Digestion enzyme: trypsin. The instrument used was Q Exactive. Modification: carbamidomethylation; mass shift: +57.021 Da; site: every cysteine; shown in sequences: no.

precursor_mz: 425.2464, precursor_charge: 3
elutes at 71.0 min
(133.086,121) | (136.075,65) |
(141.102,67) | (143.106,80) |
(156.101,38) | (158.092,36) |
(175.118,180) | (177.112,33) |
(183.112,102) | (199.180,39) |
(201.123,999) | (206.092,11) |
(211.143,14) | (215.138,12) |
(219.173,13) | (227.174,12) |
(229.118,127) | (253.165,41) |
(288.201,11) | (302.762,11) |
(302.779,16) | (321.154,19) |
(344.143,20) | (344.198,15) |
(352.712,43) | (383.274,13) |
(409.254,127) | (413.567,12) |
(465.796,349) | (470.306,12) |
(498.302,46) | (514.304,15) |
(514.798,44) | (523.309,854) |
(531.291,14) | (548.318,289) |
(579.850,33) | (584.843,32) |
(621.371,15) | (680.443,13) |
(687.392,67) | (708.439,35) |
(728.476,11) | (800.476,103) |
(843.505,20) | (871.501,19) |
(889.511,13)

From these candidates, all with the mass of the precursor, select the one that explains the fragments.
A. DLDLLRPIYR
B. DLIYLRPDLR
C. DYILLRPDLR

A, that is, DLDLLRPIYR. Per candidate, the matched b and y ions number 9 for A, 6 for B and 4 for C.

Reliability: secure, 99%
Ions assigned: [(201.123, "a2+"), (523.309, "y8++"), (465.796, "y7++"), (548.318, "y4+"), (175.118, "y1+"), (229.118, "b2+"), (409.254, "y6++"), (800.476, "y6-NH3+"), (687.392, "y5-NH3+"), (136.075, "imm Y"), (498.302, "internal-DLLR"), (514.798, "y8-NH3++"), (352.712, "y5++"), (199.180, "internal-LL-CO"), (158.092, "y1-NH3+"), (579.850, "y9++"), (344.143, "b3+"), (321.154, "y2-NH3+"), (344.198, "y5-NH3++"), (514.304, "y8-H2O++"), (531.291, "y4-NH3+"), (211.143, "internal-PI"), (383.274, "internal-LLR"), (227.174, "internal-LL")]